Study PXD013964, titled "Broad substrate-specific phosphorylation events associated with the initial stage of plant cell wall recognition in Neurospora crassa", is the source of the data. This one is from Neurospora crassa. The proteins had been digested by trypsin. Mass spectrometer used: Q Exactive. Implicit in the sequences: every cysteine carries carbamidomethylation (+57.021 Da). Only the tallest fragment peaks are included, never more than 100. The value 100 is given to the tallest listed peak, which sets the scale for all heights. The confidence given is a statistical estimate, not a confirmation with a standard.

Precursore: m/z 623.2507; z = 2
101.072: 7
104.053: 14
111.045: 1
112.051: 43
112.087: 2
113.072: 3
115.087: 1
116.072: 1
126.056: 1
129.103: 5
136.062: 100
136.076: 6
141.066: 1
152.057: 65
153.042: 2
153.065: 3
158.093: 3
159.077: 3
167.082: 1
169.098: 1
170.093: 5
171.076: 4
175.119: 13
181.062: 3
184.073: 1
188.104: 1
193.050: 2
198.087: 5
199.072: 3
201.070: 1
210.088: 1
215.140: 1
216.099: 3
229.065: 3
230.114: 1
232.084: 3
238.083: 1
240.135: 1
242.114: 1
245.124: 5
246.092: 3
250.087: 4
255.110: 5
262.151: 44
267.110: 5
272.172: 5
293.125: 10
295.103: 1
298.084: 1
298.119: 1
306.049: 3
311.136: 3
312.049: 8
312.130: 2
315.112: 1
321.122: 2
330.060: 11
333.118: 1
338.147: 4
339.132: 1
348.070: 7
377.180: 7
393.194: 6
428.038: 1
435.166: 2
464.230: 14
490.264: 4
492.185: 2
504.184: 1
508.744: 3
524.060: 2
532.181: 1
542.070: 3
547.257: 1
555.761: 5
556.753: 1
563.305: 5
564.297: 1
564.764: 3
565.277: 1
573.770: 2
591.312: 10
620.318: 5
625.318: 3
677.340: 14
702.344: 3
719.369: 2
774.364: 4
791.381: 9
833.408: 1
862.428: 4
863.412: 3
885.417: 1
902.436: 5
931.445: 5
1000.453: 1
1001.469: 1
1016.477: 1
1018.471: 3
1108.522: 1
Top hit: MNS[Phospho]NQTLDSR (0.99)
Calculated monoisotopic mass: 1244.4857 Da | Cleavages seen: 8 of 9 | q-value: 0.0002 | Organism: Neurospora crassa | Precursor neutral mass: 1244.487 Da
Marked peaks:
101.072: imm. Q
104.053: imm. M
112.087: imm. R-NH3
158.093: y1-NH3
175.119: y1
229.065: b2-NH3
245.124: y2-NH3
246.092: b2
262.151: y2
315.112: b3-H3PO4
377.180: y3
490.264: y4
508.744: y9-H3PO4++
591.312: y5
702.344: y6-NH3
719.369: y6
833.408: y7
902.436: y8-H3PO4
1016.477: y9-H3PO4